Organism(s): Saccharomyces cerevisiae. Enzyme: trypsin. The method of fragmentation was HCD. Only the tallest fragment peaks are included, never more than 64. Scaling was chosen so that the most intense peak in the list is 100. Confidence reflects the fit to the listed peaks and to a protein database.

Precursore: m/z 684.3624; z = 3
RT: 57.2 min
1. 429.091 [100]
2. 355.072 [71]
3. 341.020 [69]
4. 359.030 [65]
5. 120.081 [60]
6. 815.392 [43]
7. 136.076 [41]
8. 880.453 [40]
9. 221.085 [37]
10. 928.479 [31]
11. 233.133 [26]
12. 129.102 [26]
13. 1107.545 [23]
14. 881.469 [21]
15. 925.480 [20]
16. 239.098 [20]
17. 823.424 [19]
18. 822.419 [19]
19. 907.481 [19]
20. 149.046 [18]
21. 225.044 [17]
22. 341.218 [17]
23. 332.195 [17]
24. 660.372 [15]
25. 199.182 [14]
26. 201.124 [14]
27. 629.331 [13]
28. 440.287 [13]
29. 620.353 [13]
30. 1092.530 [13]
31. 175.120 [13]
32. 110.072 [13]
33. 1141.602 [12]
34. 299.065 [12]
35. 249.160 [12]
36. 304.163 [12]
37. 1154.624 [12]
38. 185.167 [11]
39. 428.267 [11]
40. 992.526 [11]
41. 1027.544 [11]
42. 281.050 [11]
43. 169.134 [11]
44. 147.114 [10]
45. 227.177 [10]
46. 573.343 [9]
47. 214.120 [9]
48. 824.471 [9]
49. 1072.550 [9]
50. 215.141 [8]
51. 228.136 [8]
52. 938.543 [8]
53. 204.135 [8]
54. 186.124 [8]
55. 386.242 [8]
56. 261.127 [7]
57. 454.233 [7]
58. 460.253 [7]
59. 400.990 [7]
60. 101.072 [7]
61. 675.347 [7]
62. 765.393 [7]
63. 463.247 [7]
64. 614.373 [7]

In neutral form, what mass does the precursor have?
2050.065 Da, found by subtracting 1.00728 from the m/z and multiplying the difference by 3.

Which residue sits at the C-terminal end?
Lysine, symbol K.

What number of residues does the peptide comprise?
Residues: 20.

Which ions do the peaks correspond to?
147.114,y(1)+
204.135,y(2)+
332.195,y(4)+
460.253,y(5)+
573.343,y(6)+
660.372,y(7)+
823.424,y(8)+
880.453,y(9)+
925.480,b(9)+
463.247,b(9)++
1072.550,b(10)+
129.102,y(1)-H2O+
186.124,y(2)-H2O+
822.419,y(17)-NH3++
907.481,b(9)-H2O+
454.233,b(9)-H2O++
101.072,Q immonium
120.081,F immonium
136.076,Y immonium

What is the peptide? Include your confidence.
KVYTGFGATFVGYSLQGAGK - 99%

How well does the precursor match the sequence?
Theory gives m/z 684.3581; the error is then +6.3 ppm.